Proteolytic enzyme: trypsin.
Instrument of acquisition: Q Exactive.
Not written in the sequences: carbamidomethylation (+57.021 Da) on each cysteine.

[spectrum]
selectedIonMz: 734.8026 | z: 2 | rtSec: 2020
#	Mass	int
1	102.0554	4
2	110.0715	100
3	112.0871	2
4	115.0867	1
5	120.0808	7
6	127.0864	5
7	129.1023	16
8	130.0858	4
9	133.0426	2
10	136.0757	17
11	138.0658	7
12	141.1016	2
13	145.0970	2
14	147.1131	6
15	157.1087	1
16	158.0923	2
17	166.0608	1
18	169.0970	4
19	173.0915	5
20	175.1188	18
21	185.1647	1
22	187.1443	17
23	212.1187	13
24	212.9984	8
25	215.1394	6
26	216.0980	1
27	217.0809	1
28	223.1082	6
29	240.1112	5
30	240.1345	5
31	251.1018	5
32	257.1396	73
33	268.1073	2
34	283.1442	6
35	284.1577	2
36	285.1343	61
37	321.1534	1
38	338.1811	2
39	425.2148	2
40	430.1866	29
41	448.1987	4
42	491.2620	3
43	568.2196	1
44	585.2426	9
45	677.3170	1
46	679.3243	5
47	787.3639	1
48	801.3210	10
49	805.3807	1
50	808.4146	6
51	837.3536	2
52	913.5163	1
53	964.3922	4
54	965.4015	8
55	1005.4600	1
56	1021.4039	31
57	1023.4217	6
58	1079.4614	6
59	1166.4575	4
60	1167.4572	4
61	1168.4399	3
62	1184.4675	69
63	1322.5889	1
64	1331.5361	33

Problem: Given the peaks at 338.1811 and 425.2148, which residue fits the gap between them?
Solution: Delta = 87.0337; match: serine (S) (residue mass 87.0320).

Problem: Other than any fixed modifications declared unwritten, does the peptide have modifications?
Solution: No, there is none to report.

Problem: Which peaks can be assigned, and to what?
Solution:
102.0554: E immonium
110.0715: H immonium
112.0871: R-NH3 immonium
120.0808: F immonium
133.0426: C(cam) immonium
136.0757: Y immonium
157.1087: y_1-H2O
158.0923: y_1-NH3
175.1188: y_1
217.0809: int(SE)
223.1082: int(YS-CO)
251.1018: int(YS)
257.1396: a_2
285.1343: b_2
321.1534: y_2-NH3
338.1811: y_2
425.2148: y_3
430.1866: b_3-H2O
448.1987: b_3
568.2196: y_4-NH3
585.2426: y_4
801.3210: y_6
1021.4039: y_8
1166.4575: y_9-H2O
1167.4572: y_9-H2O iso1
1184.4675: y_9
1331.5361: y_10

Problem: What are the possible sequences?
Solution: HFYGYSECSYR
Posterior probability: 99%
Competing matches: none found

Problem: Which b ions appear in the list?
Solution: b2 and b3.

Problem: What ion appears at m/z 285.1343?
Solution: m/z 285.1343 = b_2; the first 2 residues (HF), charge 1+.